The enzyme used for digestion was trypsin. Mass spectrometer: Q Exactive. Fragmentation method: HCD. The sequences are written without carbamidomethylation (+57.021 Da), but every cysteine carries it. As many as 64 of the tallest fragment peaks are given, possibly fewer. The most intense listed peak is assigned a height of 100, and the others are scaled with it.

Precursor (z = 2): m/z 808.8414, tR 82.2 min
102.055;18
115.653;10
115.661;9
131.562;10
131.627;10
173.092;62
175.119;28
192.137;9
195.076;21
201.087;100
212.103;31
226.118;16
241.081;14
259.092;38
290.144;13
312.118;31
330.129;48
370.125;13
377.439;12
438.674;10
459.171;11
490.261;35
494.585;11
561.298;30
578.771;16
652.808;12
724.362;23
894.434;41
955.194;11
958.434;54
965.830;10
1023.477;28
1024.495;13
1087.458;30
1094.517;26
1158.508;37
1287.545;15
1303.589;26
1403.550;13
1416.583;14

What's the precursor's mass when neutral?
With 1.00728 as the proton mass, (m/z − 1.00728) × 2 = 1615.668 Da.

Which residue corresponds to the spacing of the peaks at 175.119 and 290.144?
The distance between the peaks is 115.025, which fits the residue mass of aspartate (D), 115.027.

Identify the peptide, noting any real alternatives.
AEEEAESM[+15.9949]YASIDR
Certainty: 0.99

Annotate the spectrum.
175.12 -> y1; 290.14 -> y2; 490.26 -> y4; 561.30 -> y5; 724.36 -> y6; 958.43 -> y8; 1158.51 -> y10; 1287.55 -> y11; 1416.58 -> y12; 201.09 -> b2; 330.13 -> b3; 459.17 -> b4; 894.43 -> y8-CH4SO; 1023.48 -> y9-CH4SO; 312.12 -> b3-H2O; 173.09 -> a2; 241.08 -> EE-H2O internal; 259.09 -> EE internal; 102.06 -> E immonium